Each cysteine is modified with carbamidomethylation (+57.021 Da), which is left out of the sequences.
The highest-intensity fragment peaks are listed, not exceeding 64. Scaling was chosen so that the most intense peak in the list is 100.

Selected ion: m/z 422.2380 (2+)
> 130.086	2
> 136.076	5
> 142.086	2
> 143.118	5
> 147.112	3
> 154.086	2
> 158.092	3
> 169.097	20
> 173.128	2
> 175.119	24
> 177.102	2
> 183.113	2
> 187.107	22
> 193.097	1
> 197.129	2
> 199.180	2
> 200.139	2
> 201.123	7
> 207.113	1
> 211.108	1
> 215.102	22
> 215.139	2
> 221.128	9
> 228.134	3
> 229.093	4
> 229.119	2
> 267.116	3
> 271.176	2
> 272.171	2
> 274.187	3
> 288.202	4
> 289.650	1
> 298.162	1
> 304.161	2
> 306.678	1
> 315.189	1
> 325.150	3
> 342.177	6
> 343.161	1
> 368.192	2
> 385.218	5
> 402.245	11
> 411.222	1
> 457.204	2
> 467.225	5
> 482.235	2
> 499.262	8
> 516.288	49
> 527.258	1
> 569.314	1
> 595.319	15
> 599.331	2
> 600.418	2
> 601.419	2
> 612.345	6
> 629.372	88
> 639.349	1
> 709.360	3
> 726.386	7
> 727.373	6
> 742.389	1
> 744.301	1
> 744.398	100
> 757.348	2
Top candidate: VDLNNIR (confidence 99%)
Modifications: none
Monoisotopic mass: 842.4610 Da
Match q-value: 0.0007
Protein: RING finger and SPRY domain-containing protein 1 (Rspry1, Q8BVR6)
Location: 313-319
Organism: Mus musculus
Labelled peaks:
744.398: y6
629.372: y5
516.288: y4
175.119: y1
215.102: b2
187.107: a2
402.245: y3
499.262: y4-NH3
726.386: y6-H2O
201.123: int. DL-CO
612.345: y5-NH3
342.177: int. LNN
727.373: y6-NH3
385.218: y3-NH3
288.202: y2
229.093: int. NN
158.092: y1-NH3
228.134: int. LN
200.139: int. LN-CO
457.204: int. DLNN
229.119: int. DL
271.176: y2-NH3
306.678: y5-NH3++
315.189: y5++
343.161: int. DLN

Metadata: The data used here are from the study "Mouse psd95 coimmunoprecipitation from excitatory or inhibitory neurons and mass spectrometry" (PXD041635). Organism: Mus musculus. The study identifies PSD95-associated proteins in excitatory versus inhibitory neurons of mouse brain. A Cre-dependent PSD95-GFP knock-in was expressed in CaMKII-positive excitatory or vGAT-positive inhibitory neurons, and PSD95 complexes were pulled down with a GFP nanobody for proteomic analysis. Sample conditions: genotype: PSD95-GFP knock-in, Cre in vGAT inhibitory neurons; neuron type: inhibitory; extract: GFP nanobody pull-down of PSD95 complexes. The peptides come from proteins digested with trypsin. Fragmentation: HCD; instrument: LTQ.